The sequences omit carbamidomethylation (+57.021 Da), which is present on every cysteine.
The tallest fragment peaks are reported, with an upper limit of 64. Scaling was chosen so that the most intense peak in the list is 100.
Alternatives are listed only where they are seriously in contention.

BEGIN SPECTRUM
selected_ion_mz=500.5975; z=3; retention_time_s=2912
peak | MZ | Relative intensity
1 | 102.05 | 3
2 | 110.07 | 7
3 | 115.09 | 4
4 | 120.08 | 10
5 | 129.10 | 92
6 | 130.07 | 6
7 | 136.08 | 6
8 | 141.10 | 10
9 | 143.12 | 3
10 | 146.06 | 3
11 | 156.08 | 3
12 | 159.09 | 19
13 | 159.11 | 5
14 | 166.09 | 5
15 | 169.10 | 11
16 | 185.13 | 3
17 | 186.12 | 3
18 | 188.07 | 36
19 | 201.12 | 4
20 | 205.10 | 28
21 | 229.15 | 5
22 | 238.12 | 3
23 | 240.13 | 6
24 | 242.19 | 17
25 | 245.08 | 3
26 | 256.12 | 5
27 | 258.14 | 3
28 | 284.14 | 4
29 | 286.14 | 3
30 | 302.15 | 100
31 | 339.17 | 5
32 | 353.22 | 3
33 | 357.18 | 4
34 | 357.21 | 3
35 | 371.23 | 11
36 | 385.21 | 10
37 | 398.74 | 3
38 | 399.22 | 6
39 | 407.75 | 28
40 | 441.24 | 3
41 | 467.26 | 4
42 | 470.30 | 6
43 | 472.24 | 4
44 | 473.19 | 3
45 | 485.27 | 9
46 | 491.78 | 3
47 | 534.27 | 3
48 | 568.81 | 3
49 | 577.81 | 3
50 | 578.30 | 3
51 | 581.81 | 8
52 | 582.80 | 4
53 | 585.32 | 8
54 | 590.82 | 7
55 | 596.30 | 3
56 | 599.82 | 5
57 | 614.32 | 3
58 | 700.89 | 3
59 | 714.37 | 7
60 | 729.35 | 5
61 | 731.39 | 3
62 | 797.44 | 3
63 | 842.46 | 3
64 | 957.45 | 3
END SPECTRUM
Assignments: y1 +W 205.10, y2 +P 302.15, b2 +IK 242.19, b3 +E 371.23, b4 +V 470.30, b5 +D 585.32, b6 +E 714.37, b7 +K 842.46, b11++ 599.82, y2-H2O 284.14, b3-H2O 353.22, b11-H2O++ 590.82, int(STP) 286.14, int(PAST) 357.18, int(KEV) 357.21, int(KEVD) 472.24, int(EVDE) 473.19, Imm-E 102.05, Imm-W 159.09
First choice: IKEVDEKPASTPW
Chance of being right: 99%
Calculated monoisotopic mass: 1498.7668 Da
Share of listed intensity explained: 40%
Protein: Actin-related protein 2/3 complex subunit 1A (ARPC1A, Q92747)
Species: Homo sapiens
Order not fixed by the main ion series: I1-K2, P8-T11

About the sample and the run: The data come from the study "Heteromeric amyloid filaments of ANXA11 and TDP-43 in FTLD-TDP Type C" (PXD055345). The sample comes from Homo sapiens. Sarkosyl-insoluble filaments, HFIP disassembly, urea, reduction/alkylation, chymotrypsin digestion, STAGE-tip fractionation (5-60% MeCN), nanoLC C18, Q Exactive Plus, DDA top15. The sample: material: prefrontal cortex, sarkosyl-insoluble filament extract; clinical group: FTLD-TDP type C; extract: sarkosyl-insoluble, chymotrypsin digest; fraction: 2. The proteins underwent chymotrypsin digestion. Fragmentation by HCD; spectra measured on Q Exactive Plus.